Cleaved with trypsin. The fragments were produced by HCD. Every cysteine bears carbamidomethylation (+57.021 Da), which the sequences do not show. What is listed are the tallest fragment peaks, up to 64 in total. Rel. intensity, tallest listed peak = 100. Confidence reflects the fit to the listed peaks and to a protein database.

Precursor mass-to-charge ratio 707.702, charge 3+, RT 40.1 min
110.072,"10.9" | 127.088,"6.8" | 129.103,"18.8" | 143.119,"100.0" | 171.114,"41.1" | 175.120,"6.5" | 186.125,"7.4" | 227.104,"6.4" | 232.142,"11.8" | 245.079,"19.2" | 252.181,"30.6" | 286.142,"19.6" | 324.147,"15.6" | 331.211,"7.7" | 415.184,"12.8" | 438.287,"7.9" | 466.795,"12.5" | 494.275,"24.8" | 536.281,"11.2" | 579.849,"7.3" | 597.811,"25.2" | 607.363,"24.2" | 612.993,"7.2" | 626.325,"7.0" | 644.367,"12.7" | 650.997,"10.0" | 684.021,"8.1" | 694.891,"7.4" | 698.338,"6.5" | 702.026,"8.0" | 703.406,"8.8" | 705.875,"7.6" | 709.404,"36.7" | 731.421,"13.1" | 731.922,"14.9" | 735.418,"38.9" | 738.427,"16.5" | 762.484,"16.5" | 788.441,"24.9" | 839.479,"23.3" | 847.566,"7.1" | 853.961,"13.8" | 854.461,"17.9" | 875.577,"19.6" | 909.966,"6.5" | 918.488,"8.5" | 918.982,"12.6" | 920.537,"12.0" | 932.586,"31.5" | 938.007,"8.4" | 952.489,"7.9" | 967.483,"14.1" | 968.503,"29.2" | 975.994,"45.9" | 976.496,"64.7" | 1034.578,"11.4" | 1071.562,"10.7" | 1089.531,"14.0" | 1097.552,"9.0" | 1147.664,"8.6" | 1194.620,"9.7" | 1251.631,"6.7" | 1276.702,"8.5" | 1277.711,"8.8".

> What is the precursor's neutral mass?
2120.084 Da = 3 × (m/z − 1.00728).

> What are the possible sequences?
1. AVDEMNGKELNGKQIYVGR (99%)

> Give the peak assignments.
mz,ion
143.119,a2
171.114,b2
175.120,y1
186.125,int(GK)
232.142,y2
245.079,int(DE)
286.142,b3
331.211,y3
415.184,b4
494.275,y4
607.363,y5
650.997,y17 3+
684.021,y18 3+
702.026,p-NH3 3+
731.421,y13 2+
731.922,y13 2+ isotope
735.418,y6
788.441,y14 2+
853.961,y15 2+
854.461,y15 2+ isotope
909.966,y16-NH3 2+
918.488,y16 2+
918.982,y16 2+ isotope
920.537,y8
967.483,y17-NH3 2+
975.994,y17 2+
976.496,y17 2+ isotope
1034.578,y9
1147.664,y10
1276.702,y11
1277.711,y11 isotope